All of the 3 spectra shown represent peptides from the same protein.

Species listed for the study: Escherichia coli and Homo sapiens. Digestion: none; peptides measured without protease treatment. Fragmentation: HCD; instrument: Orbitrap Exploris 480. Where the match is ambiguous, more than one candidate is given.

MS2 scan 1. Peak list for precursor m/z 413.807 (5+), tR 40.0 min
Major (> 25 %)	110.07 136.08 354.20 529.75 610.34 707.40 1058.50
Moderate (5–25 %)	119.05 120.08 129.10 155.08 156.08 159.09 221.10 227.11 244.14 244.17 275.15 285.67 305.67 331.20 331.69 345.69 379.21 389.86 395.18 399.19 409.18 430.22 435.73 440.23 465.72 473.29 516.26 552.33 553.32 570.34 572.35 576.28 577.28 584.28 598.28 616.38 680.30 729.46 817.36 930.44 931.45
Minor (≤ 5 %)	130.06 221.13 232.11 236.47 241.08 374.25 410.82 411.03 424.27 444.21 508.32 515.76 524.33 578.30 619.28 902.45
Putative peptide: SRWFCHIQHYPGIRQH (prob. 99%)
Annotation: 110.07 (imm(H)) | 120.08 (imm(F)) | 136.08 (imm(Y)) | 155.08 (internal-PG) | 156.08 (y1) | 159.09 (imm(W)) | 227.11 (b2-NH3) | 236.47 (y6³⁺) | 241.08 (internal-CH) | 244.14 (b2) | 305.67 (y5²⁺) | 345.69 (y6-NH3²⁺) | 354.20 (y6²⁺) | 379.21 (internal-HIQ) | 399.19 (b9³⁺) | 409.18 (b6²⁺) | 430.22 (b3) | 435.73 (y7²⁺) | 440.23 (y3) | 465.72 (b7²⁺) | 529.75 (b8²⁺) | 552.33 (internal-PGIRQ) | 553.32 (y4) | 577.28 (b4) | 598.28 (b9²⁺) | 610.34 (y5) | 680.30 (b5) | 707.40 (y6) | 817.36 (b6) | 902.45 (a7) | 930.44 (b7) | 1058.50 (b8)

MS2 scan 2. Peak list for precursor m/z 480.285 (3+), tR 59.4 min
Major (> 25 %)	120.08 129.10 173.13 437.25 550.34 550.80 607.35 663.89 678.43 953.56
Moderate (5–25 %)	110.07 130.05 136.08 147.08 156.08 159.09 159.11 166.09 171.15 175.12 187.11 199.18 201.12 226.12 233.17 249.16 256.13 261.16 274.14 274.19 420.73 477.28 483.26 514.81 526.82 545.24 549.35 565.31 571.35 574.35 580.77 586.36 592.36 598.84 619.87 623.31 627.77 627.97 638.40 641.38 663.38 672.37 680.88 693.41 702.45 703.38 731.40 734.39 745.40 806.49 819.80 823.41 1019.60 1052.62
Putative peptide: LSSVVFIKNRLY (prob. 99%)
Annotation: 120.08 (imm(F)) | 136.08 (imm(Y)) | 173.13 (a2) | 201.12 (b2) | 256.13 (internal-SSV-H2O) | 274.14 (internal-SSV) | 477.28 (y7²⁺) | 526.82 (y8²⁺) | 565.31 (y4) | 619.87 (y10²⁺) | 663.38 (y11²⁺) | 663.89 (y11²⁺ iso1) | 693.41 (y5) | 806.49 (y6) | 953.56 (y7) | 1052.62 (y8)

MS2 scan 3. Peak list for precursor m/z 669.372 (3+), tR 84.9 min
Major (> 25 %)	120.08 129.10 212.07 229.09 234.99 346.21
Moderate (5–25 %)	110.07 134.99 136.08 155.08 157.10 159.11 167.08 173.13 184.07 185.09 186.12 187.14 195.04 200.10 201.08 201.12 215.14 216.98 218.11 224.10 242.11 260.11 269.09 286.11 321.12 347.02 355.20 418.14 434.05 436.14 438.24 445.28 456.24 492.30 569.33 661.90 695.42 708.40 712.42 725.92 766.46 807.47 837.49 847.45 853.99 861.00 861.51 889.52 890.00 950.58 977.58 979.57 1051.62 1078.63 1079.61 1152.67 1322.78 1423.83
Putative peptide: NNGPSLTGLTTIAAHLVKQA (prob. 99%)
Annotation: 110.07 (imm(H)) | 200.10 (y2-H2O) | 201.08 (y2-NH3) | 212.07 (b2-NH3) | 218.11 (y2) | 224.10 (internal-GPS-H2O) | 229.09 (b2) | 242.11 (internal-GPS) | 269.09 (b3-NH3) | 286.11 (b3) | 346.21 (y3) | 355.20 (internal-GPSL) | 445.28 (y4) | 456.24 (internal-PSLTG) | 569.33 (internal-PSLTGL) | 661.90 (y13²⁺) | 695.42 (y6) | 712.42 (y14²⁺) | 766.46 (y7) | 837.49 (y8) | 861.00 (y17²⁺) | 889.52 (y18²⁺) | 950.58 (y9) | 1051.62 (y10) | 1152.67 (y11) | 1322.78 (y13) | 1423.83 (y14)

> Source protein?
Eukaryotic translation elongation factor 1 epsilon-1 (EEF1E1, O43324, Homo sapiens).

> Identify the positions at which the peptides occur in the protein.
NNGPSLTGLTTIAAHLVKQA (36-55), SRWFCHIQHYPGIRQH (143-158), LSSVVFIKNRLY (159-170).

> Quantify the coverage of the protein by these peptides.
48 of 174 amino acid residues (28%).